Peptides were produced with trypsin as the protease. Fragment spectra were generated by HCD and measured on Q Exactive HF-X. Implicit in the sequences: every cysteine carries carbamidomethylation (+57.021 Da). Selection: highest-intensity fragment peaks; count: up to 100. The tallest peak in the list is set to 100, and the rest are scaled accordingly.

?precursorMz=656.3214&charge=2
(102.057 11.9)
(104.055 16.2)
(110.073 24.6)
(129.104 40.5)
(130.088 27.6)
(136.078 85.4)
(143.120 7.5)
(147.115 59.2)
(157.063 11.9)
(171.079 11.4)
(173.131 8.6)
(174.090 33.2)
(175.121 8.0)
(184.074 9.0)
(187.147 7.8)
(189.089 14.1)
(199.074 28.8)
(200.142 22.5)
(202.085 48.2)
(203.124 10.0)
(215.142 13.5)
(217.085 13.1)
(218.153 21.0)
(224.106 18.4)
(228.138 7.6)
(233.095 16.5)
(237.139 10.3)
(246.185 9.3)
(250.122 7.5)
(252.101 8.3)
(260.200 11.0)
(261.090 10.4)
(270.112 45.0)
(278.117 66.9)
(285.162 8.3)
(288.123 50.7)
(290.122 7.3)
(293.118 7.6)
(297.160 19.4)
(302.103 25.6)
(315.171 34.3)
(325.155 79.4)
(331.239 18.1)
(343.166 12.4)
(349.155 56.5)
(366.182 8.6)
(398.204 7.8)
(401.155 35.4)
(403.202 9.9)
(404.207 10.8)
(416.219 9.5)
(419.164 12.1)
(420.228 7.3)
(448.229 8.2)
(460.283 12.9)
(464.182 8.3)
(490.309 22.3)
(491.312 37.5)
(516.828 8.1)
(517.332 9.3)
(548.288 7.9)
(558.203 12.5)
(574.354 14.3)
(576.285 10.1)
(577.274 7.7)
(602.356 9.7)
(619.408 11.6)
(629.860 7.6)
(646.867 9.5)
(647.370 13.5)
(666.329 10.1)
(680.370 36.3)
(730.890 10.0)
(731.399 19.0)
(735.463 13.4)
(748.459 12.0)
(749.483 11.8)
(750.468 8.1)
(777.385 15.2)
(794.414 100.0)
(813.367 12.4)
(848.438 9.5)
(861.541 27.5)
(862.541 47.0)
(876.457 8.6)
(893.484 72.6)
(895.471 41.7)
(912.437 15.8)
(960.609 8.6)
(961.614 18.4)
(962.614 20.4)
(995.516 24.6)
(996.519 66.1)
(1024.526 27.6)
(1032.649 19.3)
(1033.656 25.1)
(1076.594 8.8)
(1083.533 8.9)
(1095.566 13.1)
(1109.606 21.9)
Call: ESAMVNGYELAK, 90%
Mods: none
Chemical formula: C56H90N14O20S
Matched intensity: 38%
Measured neutral mass: 1310.628 Da
Ions assigned: y1 = 147.115 | y2 = 218.153 | y3 = 331.239 | y4 = 460.283 | y6 = 680.370 | y7 = 794.414 | y8 = 893.484 | y9 = 1024.526 | y10 = 1095.566 | y10^2 = 548.288 | b2 = 217.085 | b3 = 288.123 | b4 = 419.164 | y1-H2O = 129.104 | y1-NH3 = 130.088 | y2-H2O = 200.142 | y7-NH3 = 777.385 | y8-NH3 = 876.457 | b2-H2O = 199.074 | b3-H2O = 270.112 | b4-H2O = 401.155 | a1 = 102.057 | a2 = 189.089 | SAM internal = 290.122 | NGYE internal = 464.182 | imm(M) = 104.055 | imm(Y) = 136.078
Further peaks fit a co-eluting peptide: NSLTYEDQVIK (2+, m/z 655.34): b2 = 202.085 | y2 = 260.200 | b3 = 315.171 | b4 = 416.219 | y5 = 602.356 | y6 = 731.399 | y8 = 995.516